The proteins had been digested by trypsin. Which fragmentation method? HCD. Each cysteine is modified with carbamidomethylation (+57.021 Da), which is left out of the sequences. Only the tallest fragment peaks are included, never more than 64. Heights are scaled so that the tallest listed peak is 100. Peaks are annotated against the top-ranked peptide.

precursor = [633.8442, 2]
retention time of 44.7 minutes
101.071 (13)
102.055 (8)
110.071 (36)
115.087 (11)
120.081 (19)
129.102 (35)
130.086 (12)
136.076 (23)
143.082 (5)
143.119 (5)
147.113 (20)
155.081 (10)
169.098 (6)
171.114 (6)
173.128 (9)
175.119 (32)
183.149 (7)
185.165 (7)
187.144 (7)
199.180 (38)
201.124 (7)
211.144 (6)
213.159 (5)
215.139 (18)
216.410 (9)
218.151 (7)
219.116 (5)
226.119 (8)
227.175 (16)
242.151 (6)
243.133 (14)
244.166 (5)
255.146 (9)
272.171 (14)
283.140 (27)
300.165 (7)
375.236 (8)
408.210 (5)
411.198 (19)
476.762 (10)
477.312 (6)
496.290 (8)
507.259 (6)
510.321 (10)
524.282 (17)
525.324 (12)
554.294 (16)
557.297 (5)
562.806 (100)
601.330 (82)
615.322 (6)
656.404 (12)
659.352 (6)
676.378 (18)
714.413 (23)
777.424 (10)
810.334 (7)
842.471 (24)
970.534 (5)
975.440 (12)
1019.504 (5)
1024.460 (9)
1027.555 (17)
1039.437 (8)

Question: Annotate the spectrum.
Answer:
175.119: y1 +R
375.236: y3 +SL
601.330: y5 +PE
714.413: y6 +L
842.471: y7 +Q
970.534: y8 +Q
1027.555: y9 +G
562.806: y10++ +P
143.082: b2 +AA
476.762: y8-H2O++
554.294: y10-NH3++
115.087: a2
226.119: int. APG
283.140: int. PGQ
411.198: int. PGQQ
524.282: int. PGQQL
101.071: imm Q
102.055: imm E

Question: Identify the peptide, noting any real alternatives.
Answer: AAPGQQLPESLR (0.99)

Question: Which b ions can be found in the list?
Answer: b2.

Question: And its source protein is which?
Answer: Phosphoethanolamine/phosphocholine phosphatase (Phospho1, Q8R2H9), residues 49 to 60 (not unique: other genes encoding it, 2).